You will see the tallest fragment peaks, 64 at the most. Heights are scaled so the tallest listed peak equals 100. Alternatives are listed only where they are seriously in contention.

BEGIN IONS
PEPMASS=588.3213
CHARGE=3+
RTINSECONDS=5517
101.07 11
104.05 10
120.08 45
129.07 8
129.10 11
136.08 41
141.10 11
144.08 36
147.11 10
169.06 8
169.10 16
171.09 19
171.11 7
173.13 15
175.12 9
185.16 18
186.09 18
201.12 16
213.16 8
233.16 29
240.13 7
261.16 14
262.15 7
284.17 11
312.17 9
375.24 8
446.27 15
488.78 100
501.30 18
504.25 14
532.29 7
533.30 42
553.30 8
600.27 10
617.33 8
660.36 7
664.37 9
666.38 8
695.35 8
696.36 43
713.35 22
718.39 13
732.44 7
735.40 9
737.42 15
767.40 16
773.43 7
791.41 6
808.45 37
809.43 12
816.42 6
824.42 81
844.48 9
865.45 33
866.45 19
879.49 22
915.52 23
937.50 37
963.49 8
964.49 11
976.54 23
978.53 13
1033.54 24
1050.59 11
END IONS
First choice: GQTGQQLLLGAYSALSR, 99%
Modifications: none; Calculated monoisotopic mass: 1761.9373 Da; Error: +2.7 ppm; Share of listed intensity explained: 34%; Bond coverage: 12 of 16; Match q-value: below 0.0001; Neutral mass: 1761.942 Da; Order not fixed by the main ion series: G1-Q2, T3-Q6
Ion assignments: [(175.12, "y(1)"), (262.15, "y(2)"), (375.24, "y(3)"), (446.27, "y(4)"), (533.30, "y(5)"), (696.36, "y(6)"), (767.40, "y(7)"), (824.42, "y(8)"), (937.50, "y(9)"), (1050.59, "y(10)"), (186.09, "b(2)"), (600.27, "b(6)"), (713.35, "b(7)"), (169.06, "b(2)-NH3"), (695.35, "b(7)-H2O"), (978.53, "b(10)-H2O"), (101.07, "imm Q"), (136.08, "imm Y")]

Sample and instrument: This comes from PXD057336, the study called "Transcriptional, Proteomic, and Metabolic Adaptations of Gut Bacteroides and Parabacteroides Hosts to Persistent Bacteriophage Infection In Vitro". The sample was digested using trypsin. Acquired on Orbitrap Exploris 480 with HCD.